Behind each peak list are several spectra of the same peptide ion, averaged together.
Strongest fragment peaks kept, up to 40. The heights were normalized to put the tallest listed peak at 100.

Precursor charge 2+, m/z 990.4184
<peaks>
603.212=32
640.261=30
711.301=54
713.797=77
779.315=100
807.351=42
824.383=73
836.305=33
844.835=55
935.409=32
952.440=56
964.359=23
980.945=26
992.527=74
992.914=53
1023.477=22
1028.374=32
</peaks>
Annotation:
1028.374,y(9)
640.261,b(5)
711.301,b(6)
824.383,b(7)
952.440,b(8)
1023.477,b(9)
807.351,b(7)-NH3
935.409,b(8)-NH3
Possible identities:
1. YYANQALQAC(+57.02)DQMMVSS (90%)
Explained intensity: 42%
Bonds covered: 5 of 16
Residues whose order the peaks leave open: Y1-Q5, C10-S17

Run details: Sample from Zea mays. Fragmentation type: CID.